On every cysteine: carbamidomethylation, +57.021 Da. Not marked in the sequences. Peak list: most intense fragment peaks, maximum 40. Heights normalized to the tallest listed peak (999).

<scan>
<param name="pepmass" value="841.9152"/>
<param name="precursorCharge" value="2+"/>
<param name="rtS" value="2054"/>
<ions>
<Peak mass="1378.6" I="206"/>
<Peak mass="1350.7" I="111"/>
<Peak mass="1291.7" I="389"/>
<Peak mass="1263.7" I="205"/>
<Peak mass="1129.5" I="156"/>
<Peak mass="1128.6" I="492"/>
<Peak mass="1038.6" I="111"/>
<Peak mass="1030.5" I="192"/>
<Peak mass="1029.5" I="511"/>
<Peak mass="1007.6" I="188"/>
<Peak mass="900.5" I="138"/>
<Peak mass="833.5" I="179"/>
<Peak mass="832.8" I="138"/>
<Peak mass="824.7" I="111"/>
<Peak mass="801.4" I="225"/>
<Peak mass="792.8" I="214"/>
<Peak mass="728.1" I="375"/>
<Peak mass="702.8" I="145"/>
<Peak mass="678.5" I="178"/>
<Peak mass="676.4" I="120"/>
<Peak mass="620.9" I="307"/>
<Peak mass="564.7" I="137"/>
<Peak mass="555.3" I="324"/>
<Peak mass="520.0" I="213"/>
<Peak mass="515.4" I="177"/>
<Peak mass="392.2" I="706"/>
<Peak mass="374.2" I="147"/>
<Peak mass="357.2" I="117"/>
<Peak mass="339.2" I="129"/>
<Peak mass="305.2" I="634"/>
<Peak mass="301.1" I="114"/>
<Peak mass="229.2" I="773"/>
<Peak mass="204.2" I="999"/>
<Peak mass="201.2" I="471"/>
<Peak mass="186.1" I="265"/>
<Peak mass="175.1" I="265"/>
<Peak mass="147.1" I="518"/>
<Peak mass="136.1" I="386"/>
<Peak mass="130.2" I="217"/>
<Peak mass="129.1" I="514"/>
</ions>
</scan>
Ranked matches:
1) VEVDSDRVEVYSTGK, probability 0.99
PTMs: none | Molecular formula: C71H115N19O28 | Mass error: -0.0 ppm | Intensity explained: 85% | Backbone bonds with an ion: 12 of 14 | Species: Mycolicibacterium smegmatis | Neutral mass: 1681.816 Da | Residues whose order the peaks leave open: V1-E2, S5-D6
Fragment annotation: 129.1 y1-H2O; 136.1 Y immonium; 147.1 y1; 186.1 y2-H2O; 201.2 a2; 204.2 y2; 229.2 b2; 305.2 y3; 374.2 y4-H2O; 392.2 y4; 515.4 b9^2+; 520.0 y9^2+; 555.3 y5; 564.7 b10^2+; 620.9 y11^2+; 678.5 y12^2+; 728.1 y13^2+; 801.4 b7; 832.8 precursor-H2O^2+; 900.5 b8; 1029.5 b9; 1030.5 b9 iso1; 1038.6 y9; 1128.6 b10; 1129.5 b10 iso1; 1263.7 a11; 1291.7 b11; 1350.7 a12; 1378.6 b12

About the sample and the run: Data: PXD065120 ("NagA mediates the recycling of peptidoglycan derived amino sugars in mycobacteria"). Sample species: Mycolicibacterium smegmatis. Sample details: material: whole cells; medium: Middlebrook 7H9; time: mid-exponential phase (OD600 0.8); genotype: nagA deletion mutant. Proteins were subjected to digestion with trypsin. The peptides were measured on Orbitrap Fusion. Expect fragment mass errors of up to 0.5 m/z.